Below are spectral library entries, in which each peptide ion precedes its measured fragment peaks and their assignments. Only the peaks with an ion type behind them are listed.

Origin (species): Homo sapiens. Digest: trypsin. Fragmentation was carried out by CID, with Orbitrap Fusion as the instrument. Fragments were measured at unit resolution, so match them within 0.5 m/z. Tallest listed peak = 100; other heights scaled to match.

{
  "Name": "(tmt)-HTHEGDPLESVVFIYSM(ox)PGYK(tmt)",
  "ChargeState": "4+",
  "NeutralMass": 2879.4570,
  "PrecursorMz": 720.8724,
  "peaks": [[347.3, 20, "y4++"], [376.3, 60, "y1+"], [377.3, 10, "y1+ iso1"], [539.3, 8, "y2+"], [597.9, 34, "b14+++"], [602.6, 27, "y8++"], [693.4, 75, "y4+"], [840.6, 100, "y5+"], [896.1, 57, "b14++"]]
}
Estimated confidence: very likely

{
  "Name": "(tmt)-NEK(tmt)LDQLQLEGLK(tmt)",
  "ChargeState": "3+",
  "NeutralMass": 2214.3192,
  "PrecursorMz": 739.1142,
  "peaks": [[376.3, 37, "y1+"], [473.3, 21, "b2+"], [530.0, 100, "b5++"], [546.4, 25, "y3+"], [594.1, 27, "b6++"], [650.6, 29, "b7++"], [675.5, 33, "y4+"], [693.3, 12, "y10++"], [714.7, 70, "b8++"], [771.0, 33, "b9++"], [835.8, 19, "b10++"], [864.1, 24, "b11++"], [872.1, 25, "y11++"], [899.6, 7, "y6-NH3+"], [920.7, 20, "b12++"]]
}
Estimated confidence: near certain

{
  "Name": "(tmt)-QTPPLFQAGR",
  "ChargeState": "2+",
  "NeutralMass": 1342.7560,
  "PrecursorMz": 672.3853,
  "peaks": [[330.3, 13, "a1+"], [358.3, 36, "b1+"], [359.3, 6, "b1+ iso1"], [431.4, 13, "y4+ or a2+"], [441.3, 5, "b2-H2O+"], [459.3, 34, "b2+"], [460.2, 4, "b2+ iso1"], [561.3, 3, "y5-NH3+"], [636.4, 6, "b4-NH3+"], [663.7, 70, "p-H2O++"], [766.3, 21, "b5+"], [767.4, 4, "b5+ iso1"], [788.4, 8, "y7+"], [885.7, 100, "y8+"], [913.5, 12, "b6+"], [986.6, 51, "y9+"]]
}
Estimated confidence: near certain

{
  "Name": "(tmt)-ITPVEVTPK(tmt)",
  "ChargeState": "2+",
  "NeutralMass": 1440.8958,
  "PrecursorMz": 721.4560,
  "peaks": [[315.3, 25, "a1+"], [343.3, 55, "b1+"], [376.3, 45, "y1+"], [377.2, 11, "y1+ iso1"], [444.3, 64, "b2+"], [473.4, 100, "y2+"], [556.4, 16, "y3-H2O+"], [557.4, 18, "y3-NH3+"], [574.3, 32, "y3+"], [640.4, 18, "b4+"], [673.3, 25, "y4+"]]
}
Estimated confidence: near certain

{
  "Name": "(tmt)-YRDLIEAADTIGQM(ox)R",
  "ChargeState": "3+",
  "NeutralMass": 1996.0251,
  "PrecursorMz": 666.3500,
  "peaks": [[332.9, 10, "b3++"], [510.5, 15, "b6++"], [581.6, 12, "b8++"], [639.0, 100, "b9++"], [689.5, 13, "b10++"], [721.3, 11, "y6+"], [838.6, 7, "b13++"]]
}
Estimated confidence: near certain